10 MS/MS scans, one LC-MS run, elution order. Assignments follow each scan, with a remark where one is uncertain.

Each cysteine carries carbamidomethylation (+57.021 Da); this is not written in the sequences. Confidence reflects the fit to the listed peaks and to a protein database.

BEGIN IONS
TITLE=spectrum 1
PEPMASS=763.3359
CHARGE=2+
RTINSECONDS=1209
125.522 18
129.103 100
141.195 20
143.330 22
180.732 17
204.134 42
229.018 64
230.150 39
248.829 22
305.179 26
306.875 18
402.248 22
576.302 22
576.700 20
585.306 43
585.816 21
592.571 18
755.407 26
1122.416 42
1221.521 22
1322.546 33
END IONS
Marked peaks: 204.134 [y2+ +KG], 305.179 [y3+ +T], 1122.416 [b9+], 1322.546 [b11+ +VT]
Match: KCTESEEEEVTKG
ID confidence: fairly confident
Mods: only the fixed ones
Elemental formula: C60H100N16O28S
Protein match: Ubiquitin carboxyl-terminal hydrolase 14 (USP14, P54578)
Precursor neutral mass: 1524.657 Da

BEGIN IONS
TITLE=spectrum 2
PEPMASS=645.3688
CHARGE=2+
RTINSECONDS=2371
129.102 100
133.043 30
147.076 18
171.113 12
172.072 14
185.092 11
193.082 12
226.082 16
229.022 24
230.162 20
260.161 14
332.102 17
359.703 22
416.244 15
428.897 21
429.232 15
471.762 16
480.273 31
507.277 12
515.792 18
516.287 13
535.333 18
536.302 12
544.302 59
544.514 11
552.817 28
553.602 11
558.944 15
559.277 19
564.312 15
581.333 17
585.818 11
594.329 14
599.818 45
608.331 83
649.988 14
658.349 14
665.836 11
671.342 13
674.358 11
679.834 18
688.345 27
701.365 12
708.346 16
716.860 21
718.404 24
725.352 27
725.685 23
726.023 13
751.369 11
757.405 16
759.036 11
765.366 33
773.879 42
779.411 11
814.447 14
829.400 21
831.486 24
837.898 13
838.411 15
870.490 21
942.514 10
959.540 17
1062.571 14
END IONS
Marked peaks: 193.082 [y2+ +SS], 1062.571 [y10+], 581.333 [y11++ +V]
Match: KVLADTKELVSS
ID confidence: fairly confident
Mods: none
Elemental formula: C56H100N14O20
Protein match: Perilipin-3 (PLIN3, O60664)
Precursor neutral mass: 1288.723 Da

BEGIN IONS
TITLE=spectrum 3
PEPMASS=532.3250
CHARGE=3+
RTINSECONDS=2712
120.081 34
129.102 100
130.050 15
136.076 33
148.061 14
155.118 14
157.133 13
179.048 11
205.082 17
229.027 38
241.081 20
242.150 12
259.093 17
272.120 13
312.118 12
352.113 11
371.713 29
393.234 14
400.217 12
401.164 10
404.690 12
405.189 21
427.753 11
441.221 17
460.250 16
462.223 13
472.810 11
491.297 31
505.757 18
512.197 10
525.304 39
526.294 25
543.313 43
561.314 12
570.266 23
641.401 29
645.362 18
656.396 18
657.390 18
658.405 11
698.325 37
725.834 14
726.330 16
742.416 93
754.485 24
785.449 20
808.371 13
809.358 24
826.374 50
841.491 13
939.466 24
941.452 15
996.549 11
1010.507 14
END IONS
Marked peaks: 460.250 [y4+], 645.362 [y6+ +GK], 742.416 [y7+ +P], 371.713 [y7++], 841.491 [y8+ +V], 641.401 [b7+], 754.485 [b8+ +I]
Match: KAAGISLIVPGKSPTR
ID confidence: fairly confident
Mods: none
Elemental formula: C71H127N21O20
Protein match: Rap1 GTPase-activating protein 1 (RAP1GAP, P47736)
Precursor neutral mass: 1593.953 Da

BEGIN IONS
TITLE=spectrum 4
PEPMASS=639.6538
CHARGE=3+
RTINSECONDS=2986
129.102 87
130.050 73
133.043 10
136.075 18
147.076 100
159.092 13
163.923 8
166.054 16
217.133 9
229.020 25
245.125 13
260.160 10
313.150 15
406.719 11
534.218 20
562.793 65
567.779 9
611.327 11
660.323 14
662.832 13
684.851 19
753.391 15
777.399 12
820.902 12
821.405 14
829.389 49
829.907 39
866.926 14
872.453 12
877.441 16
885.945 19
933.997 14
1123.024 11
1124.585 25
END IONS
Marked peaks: 147.076 [y1+ +Q], 260.160 [y2+ +L], 406.719 [b7++], 1124.585 [b10+ +PTN], 562.793 [b10++], 611.327 [b11++ +P], 684.851 [b12++ +F], 829.389 [b15++ +SSD], 885.945 [b16++ +L], 130.050 [y1-NH3+], 820.902 [b15-NH3++], 877.441 [b16-NH3++], 313.150 [int(TNP)], 534.218 [int(PFSSD)], 821.405 [b15-NH3++ isotope]
Match: KQRTNPSPTNPFSSDLQ
ID confidence: fairly confident
Mods: none
Elemental formula: C81H129N25O29
Protein match: Protein numb homolog (NUMB, P49757)
Precursor neutral mass: 1915.940 Da

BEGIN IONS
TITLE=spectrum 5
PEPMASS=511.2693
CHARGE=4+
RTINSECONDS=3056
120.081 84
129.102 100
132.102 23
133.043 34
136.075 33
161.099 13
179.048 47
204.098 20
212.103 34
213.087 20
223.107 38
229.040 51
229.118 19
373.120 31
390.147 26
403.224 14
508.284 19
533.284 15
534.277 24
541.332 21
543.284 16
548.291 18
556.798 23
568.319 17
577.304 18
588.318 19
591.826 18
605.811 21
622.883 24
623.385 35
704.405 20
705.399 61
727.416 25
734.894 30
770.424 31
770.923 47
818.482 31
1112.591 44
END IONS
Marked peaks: 179.048 [y1+ +C], 390.147 [y3+ +PN], 129.102 [b2++ +KK], 1112.591 [b10+], 556.798 [b10++], 734.894 [b13++ +KVE], 770.424 [b14++ +A], 373.120 [y3-NH3+], 548.291 [b10-NH3++], 133.043 [immonium C(cam)], 770.923 [b14++ isotope]
Match: KKGEQELAEVKVEAIPNC
ID confidence: fairly confident
Mods: only the fixed ones
Elemental formula: C87H148N24O30S
Protein match: Neutral amino acid transporter A (SLC1A4, P43007)
Precursor neutral mass: 2041.048 Da

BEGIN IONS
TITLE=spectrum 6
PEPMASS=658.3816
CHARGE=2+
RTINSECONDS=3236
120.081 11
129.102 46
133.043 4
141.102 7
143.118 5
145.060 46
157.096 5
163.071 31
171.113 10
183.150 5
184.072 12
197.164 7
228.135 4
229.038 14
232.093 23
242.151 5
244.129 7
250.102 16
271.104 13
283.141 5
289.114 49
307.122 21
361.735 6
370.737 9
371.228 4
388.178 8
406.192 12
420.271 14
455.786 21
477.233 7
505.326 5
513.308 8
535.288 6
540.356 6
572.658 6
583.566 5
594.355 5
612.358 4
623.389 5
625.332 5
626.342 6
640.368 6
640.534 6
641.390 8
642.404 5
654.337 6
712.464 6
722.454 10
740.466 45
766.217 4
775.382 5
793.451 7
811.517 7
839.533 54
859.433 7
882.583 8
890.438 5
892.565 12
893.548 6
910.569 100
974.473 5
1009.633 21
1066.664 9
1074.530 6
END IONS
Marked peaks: 163.071 [y2+ +GS], 250.102 [y3+ +S], 307.122 [y4+ +G], 406.192 [y5+ +V], 477.233 [y6+ +A], 540.356 [b5+], 641.390 [b6+ +T], 740.466 [b7+ +V], 370.737 [b7++], 839.533 [b8+ +V], 420.271 [b8++], 910.569 [b9+ +A], 455.786 [b9++], 1009.633 [b10+ +V], 505.326 [b10++], 1066.664 [b11+ +G], 145.060 [y2-H2O+], 232.093 [y3-H2O+], 289.114 [y4-H2O+], 388.178 [y5-H2O+], 623.389 [b6-H2O+], 722.454 [b7-H2O+], 361.735 [b7-H2O++], 892.565 [b9-H2O+], 893.548 [b9-NH3+], 129.102 [int(VG-CO)], 143.118 [int(VA-CO)], 157.096 [int(VG)], 171.113 [int(VA)], 228.135 [int(AVG)], 242.151 [int(LQ)], 244.129 [int(VGS)], 371.228 [int(ATVV)]
Match: KVLQATVVAVGSGS
ID confidence: confident
Mods: none
Elemental formula: C57H102N16O19
Protein match: 10 kDa heat shock protein, mitochondrial (HSPE1, P61604)
Precursor neutral mass: 1314.749 Da

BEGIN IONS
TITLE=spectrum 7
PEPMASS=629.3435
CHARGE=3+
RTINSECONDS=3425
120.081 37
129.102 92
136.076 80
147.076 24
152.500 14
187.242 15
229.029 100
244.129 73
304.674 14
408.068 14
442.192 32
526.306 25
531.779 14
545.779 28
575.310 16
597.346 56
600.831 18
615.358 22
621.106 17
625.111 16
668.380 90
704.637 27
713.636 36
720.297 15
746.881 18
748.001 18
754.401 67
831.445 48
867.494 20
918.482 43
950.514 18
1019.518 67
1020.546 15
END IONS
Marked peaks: 526.306 [y4+], 597.346 [y5+ +A], 668.380 [y6+ +A], 831.445 [y7+ +Y], 918.482 [y8+ +S], 1019.518 [y9+ +T], 754.401 [b7+], 867.494 [b8+ +I], 304.674 [b6-H2O++], 950.514 [b9-H2O+], 244.129 [int(AAT)], 442.192 [int(PDTQ)], 136.076 [immonium Y]
Match: KALPDTQITSYAATLHR
ID confidence: fairly confident
Mods: none
Elemental formula: C83H136N24O26
Protein match: Hyccin 2 (HYCC2, Q8IXS8)
Precursor neutral mass: 1885.009 Da

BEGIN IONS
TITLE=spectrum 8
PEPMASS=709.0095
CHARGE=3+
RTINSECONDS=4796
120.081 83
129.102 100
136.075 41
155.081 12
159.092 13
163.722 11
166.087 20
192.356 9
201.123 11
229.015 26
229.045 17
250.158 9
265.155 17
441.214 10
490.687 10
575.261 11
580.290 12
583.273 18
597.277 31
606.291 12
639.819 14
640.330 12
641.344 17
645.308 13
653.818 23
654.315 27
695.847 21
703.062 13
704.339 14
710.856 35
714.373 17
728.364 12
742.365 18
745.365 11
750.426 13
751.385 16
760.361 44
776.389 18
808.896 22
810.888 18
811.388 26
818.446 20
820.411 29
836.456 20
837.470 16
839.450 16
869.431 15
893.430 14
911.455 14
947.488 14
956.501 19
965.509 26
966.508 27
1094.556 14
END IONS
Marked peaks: 166.087 [y1+ +F], 265.155 [y2+ +V], 606.291 [y5+ +PPM(+15.99)], 818.446 [b7+], 947.488 [b8+ +E], 695.847 [b12++], 760.361 [b13++ +E], 808.896 [b14++ +P], 441.214 [int(PPM(+15.99)V)], 120.081 [immonium F]
Match: KEKFEGVELNTDEPPM(+15.99)VF
ID confidence: fairly confident
Mods: oxidation on M16
Elemental formula: C95H145N21O32S
Protein match: Ubiquitin carboxyl-terminal hydrolase 14 (USP14, P54578)
Precursor neutral mass: 2124.007 Da

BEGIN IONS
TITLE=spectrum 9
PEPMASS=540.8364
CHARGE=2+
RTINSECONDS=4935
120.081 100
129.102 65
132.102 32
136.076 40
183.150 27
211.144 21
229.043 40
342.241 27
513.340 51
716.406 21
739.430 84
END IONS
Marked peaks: 132.102 [y1+ +L], 342.241 [y3+ +PL], 513.340 [b5+], 739.430 [b7+ +PE]
Match: KSAILPEPLL
ID confidence: fairly confident
Mods: none
Elemental formula: C51H89N11O14
Protein match: Disks large-associated protein 2 (DLGAP2, Q9P1A6)
Precursor neutral mass: 1079.658 Da

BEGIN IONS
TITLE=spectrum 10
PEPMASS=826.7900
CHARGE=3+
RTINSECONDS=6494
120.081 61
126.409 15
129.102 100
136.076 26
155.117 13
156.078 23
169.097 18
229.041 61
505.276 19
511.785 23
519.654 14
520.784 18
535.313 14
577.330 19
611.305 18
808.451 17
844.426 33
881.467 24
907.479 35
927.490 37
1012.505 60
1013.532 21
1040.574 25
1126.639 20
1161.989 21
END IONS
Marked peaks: 844.426 [y8+], 1012.505 [y10+ +PA], 927.490 [b9+], 1040.574 [b10+ +L], 520.784 [b10++], 577.330 [b11++ +L], 511.785 [b10-H2O++]
Match: KNAAQELATLLLSLPAPASVQQQS
ID confidence: tentative
Precursor neutral mass: 2477.348 Da

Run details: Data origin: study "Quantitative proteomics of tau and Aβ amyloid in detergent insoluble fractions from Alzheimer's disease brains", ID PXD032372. The biological source of the sample is Homo sapiens. The sample: material: frontal cortex; clinical group: Alzheimer's disease. The protease used was Lys-N. Fragmentation was carried out by HCD, with Orbitrap Eclipse as the instrument.